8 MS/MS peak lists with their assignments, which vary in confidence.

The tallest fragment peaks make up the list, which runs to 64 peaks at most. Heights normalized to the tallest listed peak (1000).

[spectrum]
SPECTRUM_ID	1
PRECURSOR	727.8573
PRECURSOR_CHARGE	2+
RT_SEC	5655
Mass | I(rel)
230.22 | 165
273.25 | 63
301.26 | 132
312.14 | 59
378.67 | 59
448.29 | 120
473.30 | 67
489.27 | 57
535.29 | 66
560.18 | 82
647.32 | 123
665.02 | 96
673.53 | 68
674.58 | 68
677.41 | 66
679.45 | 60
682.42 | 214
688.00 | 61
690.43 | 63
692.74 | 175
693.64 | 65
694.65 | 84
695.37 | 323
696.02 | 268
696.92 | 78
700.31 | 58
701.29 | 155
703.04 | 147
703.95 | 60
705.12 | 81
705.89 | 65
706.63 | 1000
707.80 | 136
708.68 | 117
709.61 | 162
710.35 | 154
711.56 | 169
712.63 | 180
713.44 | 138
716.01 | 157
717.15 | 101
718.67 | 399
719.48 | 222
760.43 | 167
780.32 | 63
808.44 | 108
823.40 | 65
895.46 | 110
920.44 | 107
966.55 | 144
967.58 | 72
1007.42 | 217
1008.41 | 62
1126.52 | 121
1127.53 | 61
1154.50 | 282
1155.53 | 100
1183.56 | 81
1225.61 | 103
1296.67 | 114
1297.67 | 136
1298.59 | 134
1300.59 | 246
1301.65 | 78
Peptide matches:
1. (+229.16)-AFSC(+57.02)ISAC(+57.02)GPR - 0.99
Cleavages seen: 9 of 10
Matched peaks: 489.27 -> y(4) | 560.18 -> y(5) | 647.32 -> y(6) | 760.43 -> y(7) | 920.44 -> y(8) | 1007.42 -> y(9) | 1154.50 -> y(10) | 301.26 -> b(1) | 448.29 -> b(2) | 535.29 -> b(3) | 695.37 -> b(4) | 808.44 -> b(5) | 895.46 -> b(6) | 966.55 -> b(7) | 1126.52 -> b(8) | 1183.56 -> b(9) | 312.14 -> y(3)-NH3 | 677.41 -> b(4)-H2O | 273.25 -> a(1) | 718.67 -> precursor-H2O 2+ | 967.58 -> b(7) 13C | 1008.41 -> y(9) 13C | 1127.53 -> b(8) 13C | 1155.53 -> y(10) 13C

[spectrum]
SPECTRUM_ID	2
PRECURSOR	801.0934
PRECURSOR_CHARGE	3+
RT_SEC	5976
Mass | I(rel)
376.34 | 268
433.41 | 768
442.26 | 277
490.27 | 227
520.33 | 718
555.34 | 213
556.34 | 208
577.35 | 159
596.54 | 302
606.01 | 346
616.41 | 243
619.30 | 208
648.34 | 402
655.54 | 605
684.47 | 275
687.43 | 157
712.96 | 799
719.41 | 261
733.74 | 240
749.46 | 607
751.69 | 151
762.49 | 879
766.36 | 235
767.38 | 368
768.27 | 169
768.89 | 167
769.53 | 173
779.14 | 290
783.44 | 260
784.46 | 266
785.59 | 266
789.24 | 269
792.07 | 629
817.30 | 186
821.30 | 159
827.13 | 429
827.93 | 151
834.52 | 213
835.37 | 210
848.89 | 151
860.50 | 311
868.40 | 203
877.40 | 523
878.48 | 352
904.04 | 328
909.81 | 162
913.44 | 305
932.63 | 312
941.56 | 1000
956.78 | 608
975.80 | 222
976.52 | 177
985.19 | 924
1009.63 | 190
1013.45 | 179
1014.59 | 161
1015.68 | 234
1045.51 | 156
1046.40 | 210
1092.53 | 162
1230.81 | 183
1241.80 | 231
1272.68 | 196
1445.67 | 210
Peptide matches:
1. (+229.16)-H(+57.02)ELTEISNVDVETQSGK(+229.16) - 0.60
2. (+229.16)-HE(+57.02)LTEISNVDVETQSGK(+229.16) - 0.05
Too few site-determining ions to place the modification firmly.
Matched peaks (first sequence): 376.34 -> y(1) | 433.41 -> y(2) | 520.33 -> y(3) | 648.34 -> y(4) | 749.46 -> y(5) | 878.48 -> y(6) | 1092.53 -> y(8) | 596.54 -> y(9) 2+ | 767.38 -> b(4) | 1009.63 -> b(6) | 606.01 -> b(8) 2+ | 655.54 -> b(9) 2+ | 712.96 -> b(10) 2+ | 762.49 -> b(11) 2+ | 827.13 -> b(12) 2+ | 877.40 -> b(13) 2+ | 941.56 -> b(14) 2+ | 985.19 -> b(15) 2+ | 1013.45 -> b(16) 2+ | 932.63 -> b(14)-H2O 2+ | 768.27 -> b(4) 13C

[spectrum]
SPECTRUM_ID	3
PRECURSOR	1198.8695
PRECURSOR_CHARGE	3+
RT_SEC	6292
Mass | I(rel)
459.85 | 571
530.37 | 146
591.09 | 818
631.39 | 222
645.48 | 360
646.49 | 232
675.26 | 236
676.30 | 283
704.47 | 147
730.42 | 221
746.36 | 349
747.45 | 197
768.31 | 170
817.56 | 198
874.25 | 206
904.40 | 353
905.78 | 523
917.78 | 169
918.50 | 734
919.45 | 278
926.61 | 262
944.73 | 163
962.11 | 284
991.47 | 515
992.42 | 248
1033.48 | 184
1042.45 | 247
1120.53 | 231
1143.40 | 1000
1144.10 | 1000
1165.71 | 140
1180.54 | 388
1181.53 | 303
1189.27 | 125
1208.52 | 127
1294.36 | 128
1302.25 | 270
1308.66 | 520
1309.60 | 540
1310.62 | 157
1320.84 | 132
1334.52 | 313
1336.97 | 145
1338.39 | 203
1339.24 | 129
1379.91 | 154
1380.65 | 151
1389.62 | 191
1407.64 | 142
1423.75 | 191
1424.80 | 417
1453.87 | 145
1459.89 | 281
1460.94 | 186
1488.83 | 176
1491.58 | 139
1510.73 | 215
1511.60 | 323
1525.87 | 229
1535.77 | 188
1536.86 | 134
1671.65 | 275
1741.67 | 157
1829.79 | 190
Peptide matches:
1. (+229.16)-RGSDASDFDLLETQSAC(+57.02)SDTSESSAAGGQGNSR at M+2 - 0.95
2. (+229.16)-RGSDASDFDLLETQ(+0.98)SAC(+57.02)SDTSESSAAGGQGNSR at M+1 - 0.05
The extra dalton could be deamidation or an isotope peak.
Cleavages seen: 15 of 32
Protein match: Microtubule-actin cross-linking factor 1, isoforms 6/7 (MACF1, O94854)
Taxon: Homo sapiens
Matched peaks (first sequence): 675.26 -> y(7) | 746.36 -> y(8) | 904.40 -> y(10) | 991.47 -> y(11) | 1120.53 -> y(12) | 1308.66 -> y(14) | 1423.75 -> y(15) | 1510.73 -> y(16) | 1741.67 -> y(18) | 1338.39 -> y(26) 2+ | 530.37 -> b(3) | 645.48 -> b(4) | 918.50 -> b(7) | 459.85 -> b(7) 2+ | 1180.54 -> b(9) | 591.09 -> b(9) 2+ | 1535.77 -> b(12) | 768.31 -> b(12) 2+ | 926.61 -> b(15) 2+ | 962.11 -> b(16) 2+ | 1042.45 -> b(17) 2+ | 1143.40 -> b(19) 2+ | 1459.89 -> b(26) 2+ | 1389.62 -> b(11)-NH3 | 1033.48 -> b(17)-NH3 2+ or b(17)-H2O 2+ | 747.45 -> y(8) 13C | 919.45 -> b(7) 13C | 992.42 -> y(11) 13C | 1181.53 -> b(9) 13C | 1536.86 -> b(12) 13C

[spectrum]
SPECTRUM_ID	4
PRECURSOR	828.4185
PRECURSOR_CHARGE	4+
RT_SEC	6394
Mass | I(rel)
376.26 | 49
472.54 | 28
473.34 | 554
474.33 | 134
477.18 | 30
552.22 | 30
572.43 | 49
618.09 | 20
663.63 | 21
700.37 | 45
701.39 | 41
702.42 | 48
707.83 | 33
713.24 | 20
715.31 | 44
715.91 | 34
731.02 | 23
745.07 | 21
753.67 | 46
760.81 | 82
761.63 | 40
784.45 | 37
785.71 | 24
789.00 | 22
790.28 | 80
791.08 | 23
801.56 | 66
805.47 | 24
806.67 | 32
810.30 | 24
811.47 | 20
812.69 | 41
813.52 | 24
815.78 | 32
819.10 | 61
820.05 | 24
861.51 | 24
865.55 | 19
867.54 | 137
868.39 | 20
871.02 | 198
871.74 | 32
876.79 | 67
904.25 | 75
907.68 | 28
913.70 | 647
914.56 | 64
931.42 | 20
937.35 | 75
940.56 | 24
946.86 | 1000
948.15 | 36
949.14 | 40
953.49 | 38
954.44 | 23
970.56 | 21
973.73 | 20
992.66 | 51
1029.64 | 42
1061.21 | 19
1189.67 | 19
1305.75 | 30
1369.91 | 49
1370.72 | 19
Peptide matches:
1. (+229.16)-C(+57.02)LRGEEETVTTLDYSHC(+57.02)SLEQVPK(+229.16) at M+1 - 0.99
Cleavages seen: 10 of 23
Protein match: Erbin (ERBIN, Q96RT1)
Taxon: Homo sapiens
Matched peaks: 376.26 -> y(1) | 473.34 -> y(2) | 572.43 -> y(3) | 700.37 -> y(4) | 1029.64 -> y(7) | 1189.67 -> y(8) | 953.49 -> y(14) 2+ | 867.54 -> b(13) 2+ | 949.14 -> b(14) 2+ | 992.66 -> b(15) 2+ | 1305.75 -> b(20) 2+ | 871.02 -> b(20) 3+ | 913.70 -> b(21) 3+ | 946.86 -> b(22) 3+ | 474.33 -> y(2) 13C

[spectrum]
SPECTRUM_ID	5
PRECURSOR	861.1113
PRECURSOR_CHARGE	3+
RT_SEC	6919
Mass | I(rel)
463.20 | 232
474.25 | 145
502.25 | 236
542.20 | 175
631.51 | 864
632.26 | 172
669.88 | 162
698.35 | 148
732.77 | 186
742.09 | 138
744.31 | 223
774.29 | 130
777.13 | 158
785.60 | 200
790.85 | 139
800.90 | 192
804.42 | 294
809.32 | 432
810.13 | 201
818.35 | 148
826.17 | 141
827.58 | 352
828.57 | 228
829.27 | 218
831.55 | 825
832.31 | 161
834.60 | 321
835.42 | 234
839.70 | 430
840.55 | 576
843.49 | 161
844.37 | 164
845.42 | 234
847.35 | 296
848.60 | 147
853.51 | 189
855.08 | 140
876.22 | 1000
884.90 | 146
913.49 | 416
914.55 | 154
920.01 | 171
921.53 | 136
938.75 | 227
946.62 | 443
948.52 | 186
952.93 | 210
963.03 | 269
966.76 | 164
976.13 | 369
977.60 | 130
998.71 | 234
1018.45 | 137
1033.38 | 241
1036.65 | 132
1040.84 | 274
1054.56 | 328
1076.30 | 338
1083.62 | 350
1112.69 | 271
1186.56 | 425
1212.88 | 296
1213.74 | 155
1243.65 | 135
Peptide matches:
1. (+229.16)-SNAPWQWSGPASHN(+0.98)SLPASK(+229.16) - 0.99
Cleavages seen: 11 of 19
Protein match: Signal-induced proliferation-associated 1-like protein 3 (SIPA1L3, O60292)
Taxon: Homo sapiens
Matched peaks: 463.20 -> y(2) | 631.51 -> y(4) | 831.55 -> y(6) | 946.62 -> y(7) | 1083.62 -> y(8) | 669.88 -> y(11) 2+ | 698.35 -> y(12) 2+ | 742.09 -> y(13) 2+ | 1040.84 -> y(17) 2+ | 1076.30 -> y(18) 2+ | 502.25 -> b(3) | 913.49 -> b(6) | 1186.56 -> b(8) | 1243.65 -> b(9) | 818.35 -> b(13) 2+ | 876.22 -> b(14) 2+ | 976.13 -> b(16) 2+ | 474.25 -> a(3) or y(7) 2+ | 914.55 -> b(6) 13C

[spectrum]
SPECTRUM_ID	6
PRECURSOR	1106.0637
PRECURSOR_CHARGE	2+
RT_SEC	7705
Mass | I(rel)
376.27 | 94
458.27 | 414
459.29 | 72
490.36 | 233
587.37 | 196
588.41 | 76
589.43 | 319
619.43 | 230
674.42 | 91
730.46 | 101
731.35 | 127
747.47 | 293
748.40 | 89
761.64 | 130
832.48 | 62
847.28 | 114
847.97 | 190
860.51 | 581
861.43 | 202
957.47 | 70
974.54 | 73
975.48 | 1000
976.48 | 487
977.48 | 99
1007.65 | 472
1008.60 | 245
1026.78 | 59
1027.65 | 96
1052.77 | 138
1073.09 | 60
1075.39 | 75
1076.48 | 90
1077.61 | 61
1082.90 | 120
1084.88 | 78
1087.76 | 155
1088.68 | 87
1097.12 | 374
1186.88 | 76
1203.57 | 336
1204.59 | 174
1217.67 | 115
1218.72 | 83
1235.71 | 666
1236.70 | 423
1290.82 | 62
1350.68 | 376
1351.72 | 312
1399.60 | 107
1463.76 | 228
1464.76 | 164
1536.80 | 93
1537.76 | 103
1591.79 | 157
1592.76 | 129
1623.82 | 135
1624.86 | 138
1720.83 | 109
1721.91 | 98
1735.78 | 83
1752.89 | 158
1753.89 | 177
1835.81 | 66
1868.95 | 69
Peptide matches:
1. (+229.16)-LDESGEDEVFLQ(+0.98)ENK(+229.16) - 0.70
2. (+229.16)-LDESGEDEVFLQENK(+229.16) at M+1 - 0.20
The extra dalton could be deamidation or an isotope peak.
Protein match: PH and SEC7 domain-containing protein 3 (PSD3, Q9NYI0)
Taxon: Homo sapiens
Matched peaks (first sequence): 376.27 -> y(1) | 490.36 -> y(2) | 619.43 -> y(3) | 748.40 -> y(4) | 1008.60 -> y(6) | 1236.70 -> y(8) | 1351.72 -> y(9) | 1537.76 -> y(11) | 1624.86 -> y(12) | 1753.89 -> y(13) | 1868.95 -> y(14) | 458.27 -> b(2) | 587.37 -> b(3) | 674.42 -> b(4) | 731.35 -> b(5) | 860.51 -> b(6) | 975.48 -> b(7) | 1203.57 -> b(9) | 1350.68 -> b(10) | 1463.76 -> b(11) | 1835.81 -> b(14) | 730.46 -> y(4)-H2O | 1735.78 -> y(13)-H2O | 957.47 -> b(7)-H2O | 832.48 -> a(6) | 1097.12 -> precursor-H2O 2+ | 459.29 -> b(2) 13C | 588.41 -> b(3) 13C | 976.48 -> b(7) 13C | 1204.59 -> b(9) 13C | 1464.76 -> b(11) 13C

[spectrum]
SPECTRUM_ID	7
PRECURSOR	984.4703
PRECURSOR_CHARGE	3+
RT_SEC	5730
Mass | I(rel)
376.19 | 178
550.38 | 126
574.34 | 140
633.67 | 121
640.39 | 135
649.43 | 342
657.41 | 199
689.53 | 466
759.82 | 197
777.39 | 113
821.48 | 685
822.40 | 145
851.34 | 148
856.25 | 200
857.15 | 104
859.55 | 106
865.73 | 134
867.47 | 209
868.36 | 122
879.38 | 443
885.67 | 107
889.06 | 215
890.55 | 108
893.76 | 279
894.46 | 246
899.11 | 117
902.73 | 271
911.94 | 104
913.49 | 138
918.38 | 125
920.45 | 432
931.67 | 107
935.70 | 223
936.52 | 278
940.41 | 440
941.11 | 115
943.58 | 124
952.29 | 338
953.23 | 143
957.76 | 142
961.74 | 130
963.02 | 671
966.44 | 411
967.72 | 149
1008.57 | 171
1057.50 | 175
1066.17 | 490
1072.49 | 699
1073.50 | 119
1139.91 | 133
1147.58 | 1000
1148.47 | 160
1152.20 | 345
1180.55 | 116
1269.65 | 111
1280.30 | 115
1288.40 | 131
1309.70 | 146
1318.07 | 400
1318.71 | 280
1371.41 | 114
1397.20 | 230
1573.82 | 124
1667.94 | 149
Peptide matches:
1. (+229.16)-SPPESESEPYTFSHPNN(+0.98)GDVSSK(+229.16) - 0.90
Cleavages seen: 12 of 22
Protein match: CUB domain-containing protein 1 (CDCP1, Q9H5V8)
Taxon: Homo sapiens
Matched peaks: 376.19 -> y(1) | 550.38 -> y(3) | 649.43 -> y(4) | 821.48 -> y(6) | 936.52 -> y(7) | 1147.58 -> y(9) | 574.34 -> y(9) 2+ | 759.82 -> y(12) 2+ | 940.41 -> y(15) 2+ | 1269.65 -> y(21) 2+ | 1318.07 -> y(22) 2+ | 879.38 -> y(22) 3+ | 640.39 -> b(4) | 943.58 -> b(7) | 1072.49 -> b(8) | 1008.57 -> b(16) 2+ | 1066.17 -> b(17) 2+ | 1152.20 -> b(19) 2+ | 918.38 -> y(7)-H2O | 822.40 -> y(6) 13C | 1073.50 -> b(8) 13C | 1148.47 -> y(9) 13C

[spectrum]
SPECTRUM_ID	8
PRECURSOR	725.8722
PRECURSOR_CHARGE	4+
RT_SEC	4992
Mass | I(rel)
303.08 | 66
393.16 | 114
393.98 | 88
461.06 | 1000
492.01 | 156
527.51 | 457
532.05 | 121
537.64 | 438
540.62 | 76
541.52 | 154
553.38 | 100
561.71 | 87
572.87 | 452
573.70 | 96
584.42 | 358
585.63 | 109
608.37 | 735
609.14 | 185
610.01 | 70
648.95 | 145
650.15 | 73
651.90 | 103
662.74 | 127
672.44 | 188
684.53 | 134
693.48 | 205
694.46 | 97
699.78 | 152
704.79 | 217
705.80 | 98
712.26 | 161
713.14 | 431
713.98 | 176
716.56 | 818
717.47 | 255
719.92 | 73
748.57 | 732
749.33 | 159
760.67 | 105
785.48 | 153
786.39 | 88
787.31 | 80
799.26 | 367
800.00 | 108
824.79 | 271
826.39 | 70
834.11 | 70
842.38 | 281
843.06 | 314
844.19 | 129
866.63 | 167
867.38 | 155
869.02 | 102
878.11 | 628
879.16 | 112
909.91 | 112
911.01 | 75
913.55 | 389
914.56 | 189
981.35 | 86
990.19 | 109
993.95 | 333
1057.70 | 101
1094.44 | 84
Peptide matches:
1. (+229.16)-EAQNLQC(+57.02)AASTAQESC(+57.02)PPK(+229.16)PPR at M+2 - 0.99
Cleavages seen: 12 of 21
Protein match: C2 domain-containing protein 2 (C2CD2, Q9Y426)
Taxon: Homo sapiens
Matched peaks: 461.06 -> y(6) 2+ | 584.42 -> y(8) 2+ | 648.95 -> y(9) 2+ | 713.14 -> y(10) 2+ | 748.57 -> y(11) 2+ | 799.26 -> y(12) 2+ | 842.38 -> y(13) 2+ | 878.11 -> y(14) 2+ | 993.95 -> y(16) 2+ | 1057.70 -> y(17) 2+ | 672.44 -> b(4) | 785.48 -> b(5) | 866.63 -> b(14) 2+ | 909.91 -> b(15) 2+ | 990.19 -> b(16) 2+ | 693.48 -> b(11)-H2O 2+ | 913.55 -> b(6) or y(15) 2+ | 786.39 -> b(5) 13C

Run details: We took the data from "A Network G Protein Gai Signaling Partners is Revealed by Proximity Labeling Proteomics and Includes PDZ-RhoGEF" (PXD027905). The specimen is from Homo sapiens. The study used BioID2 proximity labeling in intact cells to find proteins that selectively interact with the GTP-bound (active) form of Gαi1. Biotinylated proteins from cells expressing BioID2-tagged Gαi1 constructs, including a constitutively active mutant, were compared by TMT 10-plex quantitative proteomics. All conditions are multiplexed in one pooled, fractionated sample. Digest: trypsin. MS/MS on Orbitrap Fusion, fragmentation by CID. Expect fragment mass errors of up to 0.5 m/z.